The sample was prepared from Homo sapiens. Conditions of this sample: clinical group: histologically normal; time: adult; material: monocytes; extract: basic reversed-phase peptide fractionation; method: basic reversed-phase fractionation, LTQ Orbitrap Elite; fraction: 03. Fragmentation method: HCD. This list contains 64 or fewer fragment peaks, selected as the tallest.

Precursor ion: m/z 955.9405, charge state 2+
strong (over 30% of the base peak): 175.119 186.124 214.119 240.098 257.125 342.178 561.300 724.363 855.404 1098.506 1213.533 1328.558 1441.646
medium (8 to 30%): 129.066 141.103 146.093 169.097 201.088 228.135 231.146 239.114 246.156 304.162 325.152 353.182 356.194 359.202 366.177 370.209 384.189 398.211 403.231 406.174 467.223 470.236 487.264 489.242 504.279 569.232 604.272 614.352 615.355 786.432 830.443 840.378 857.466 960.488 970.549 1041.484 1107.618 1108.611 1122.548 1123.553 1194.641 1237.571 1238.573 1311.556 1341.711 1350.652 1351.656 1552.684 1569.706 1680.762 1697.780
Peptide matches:
1) NVQQIDDGWMYGTVER (confidence 99%)
Mods: none
Monoisotopic mass: 1909.8629 Da
Precursor error: +1.9 ppm
Matched intensity: 63%
Bonds covered: 14 of 15
Source protein: LIM and SH3 domain protein 1 (LASP1, Q14847)
Neutral mass: 1909.866 Da
Order not fixed by the main ion series: N1-V2
Peak identities: 175.119 y1+ +R, 304.162 y2+ +E, 403.231 y3+ +V, 504.279 y4+ +T, 561.300 y5+ +G, 724.363 y6+ +Y, 855.404 y7+ +M, 1041.484 y8+ +W, 1098.506 y9+ +G, 1213.533 y10+ +D, 1328.558 y11+ +D, 1441.646 y12+ +I, 1569.706 y13+ +Q, 214.119 b2+ +NV, 342.178 b3+ +Q, 470.236 b4+ +Q, 1552.684 y13-NH3+, 840.378 y14-H2O++, 325.152 b3-NH3+, 186.124 a2+, 228.135 int VQ, 257.125 int QQ, 356.194 int VQQ, 370.209 int QQI